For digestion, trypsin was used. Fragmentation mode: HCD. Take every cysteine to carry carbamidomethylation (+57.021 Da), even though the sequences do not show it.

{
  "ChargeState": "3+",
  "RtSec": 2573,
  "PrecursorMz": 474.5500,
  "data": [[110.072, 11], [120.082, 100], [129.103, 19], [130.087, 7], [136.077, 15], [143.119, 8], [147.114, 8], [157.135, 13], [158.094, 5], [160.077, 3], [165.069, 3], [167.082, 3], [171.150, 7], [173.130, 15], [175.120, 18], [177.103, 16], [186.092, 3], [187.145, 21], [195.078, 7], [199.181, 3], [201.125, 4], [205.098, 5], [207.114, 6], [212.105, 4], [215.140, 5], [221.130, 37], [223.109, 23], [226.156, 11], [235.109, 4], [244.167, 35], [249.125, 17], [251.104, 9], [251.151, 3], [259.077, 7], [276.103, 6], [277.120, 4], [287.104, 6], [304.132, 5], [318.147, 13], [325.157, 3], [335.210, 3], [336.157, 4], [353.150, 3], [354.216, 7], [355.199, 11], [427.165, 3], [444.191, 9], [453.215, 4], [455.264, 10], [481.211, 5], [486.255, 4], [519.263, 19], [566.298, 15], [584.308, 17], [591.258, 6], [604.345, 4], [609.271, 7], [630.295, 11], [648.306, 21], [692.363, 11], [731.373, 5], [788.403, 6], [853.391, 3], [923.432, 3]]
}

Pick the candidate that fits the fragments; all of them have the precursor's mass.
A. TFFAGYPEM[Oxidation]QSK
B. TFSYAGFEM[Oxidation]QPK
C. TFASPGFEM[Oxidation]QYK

TFSYAGFEM[Oxidation]QPK, candidate B. Matched b and y ions per candidate: 2 for A, 7 for B and 2 for C.

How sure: 90%
Ions assigned:
mz,ion
120.082,imm(F)
129.103,y1-H2O
130.087,y1-NH3
136.077,imm(Y)
147.114,y1
177.103,int(GF-CO)
205.098,int(GF)
207.114,int(FS-CO)
221.130,a2
223.109,int(SY-CO)
226.156,y2-H2O
235.109,int(FS)
244.167,y2
249.125,b2
251.104,int(SY)
276.103,int(M[Oxidation]Q)
277.120,int(FE)
318.147,b3-H2O
336.157,b3
354.216,y3-H2O
355.199,y3-NH3
453.215,y8-H2O^2
455.264,y4-CH4SO
481.211,b4-H2O
519.263,y4
584.308,y5-CH4SO
609.271,b6-H2O
630.295,y5-H2O
648.306,y5
731.373,y6-CH4SO
788.403,y7-CH4SO
923.432,y8